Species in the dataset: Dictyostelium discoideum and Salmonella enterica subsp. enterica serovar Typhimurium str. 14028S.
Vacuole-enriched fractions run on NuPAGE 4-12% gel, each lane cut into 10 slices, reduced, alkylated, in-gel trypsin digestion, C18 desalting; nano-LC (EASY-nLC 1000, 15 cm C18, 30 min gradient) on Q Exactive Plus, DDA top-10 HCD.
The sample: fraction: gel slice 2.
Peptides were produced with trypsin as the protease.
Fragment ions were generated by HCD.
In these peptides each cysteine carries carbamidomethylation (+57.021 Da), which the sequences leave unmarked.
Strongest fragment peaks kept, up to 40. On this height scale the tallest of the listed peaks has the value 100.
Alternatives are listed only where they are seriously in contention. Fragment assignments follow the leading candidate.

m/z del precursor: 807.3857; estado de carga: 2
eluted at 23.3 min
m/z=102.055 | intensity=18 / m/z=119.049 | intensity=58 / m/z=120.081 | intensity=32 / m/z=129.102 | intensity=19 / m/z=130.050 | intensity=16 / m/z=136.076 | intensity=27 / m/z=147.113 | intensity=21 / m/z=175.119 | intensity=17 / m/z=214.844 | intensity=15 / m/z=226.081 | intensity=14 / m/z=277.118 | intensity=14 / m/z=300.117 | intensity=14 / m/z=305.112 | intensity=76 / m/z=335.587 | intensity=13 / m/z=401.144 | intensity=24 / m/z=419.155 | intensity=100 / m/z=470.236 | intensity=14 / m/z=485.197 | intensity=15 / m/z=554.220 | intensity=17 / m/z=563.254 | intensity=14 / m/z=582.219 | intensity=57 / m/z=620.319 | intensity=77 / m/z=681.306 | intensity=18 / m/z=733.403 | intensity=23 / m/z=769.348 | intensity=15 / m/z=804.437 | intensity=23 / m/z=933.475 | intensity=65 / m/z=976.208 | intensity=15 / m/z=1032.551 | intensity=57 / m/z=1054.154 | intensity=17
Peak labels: 102.055 is imm(E) | 120.081 is imm(F) | 129.102 is y1-18 | 136.076 is imm(Y) | 147.113 is y1 | 277.118 is a2 | 305.112 is b2 | 401.144 is b3-18 | 419.155 is b3 | 554.220 is a4 | 582.219 is b4 | 620.319 is y6 | 733.403 is y7 | 804.437 is y8 | 933.475 is y9 | 1032.551 is y10
Candidate sequences:
  [Formyl]-FENYVEALGSDTIK, 85%
Elemental formula: C72H108N16O26
Precursor mass error: -3.2 ppm
Backbone bonds with an ion: 8 of 13
Measured neutral mass: 1612.757 Da
Stretches of unproven order: F1-E2, G9-I13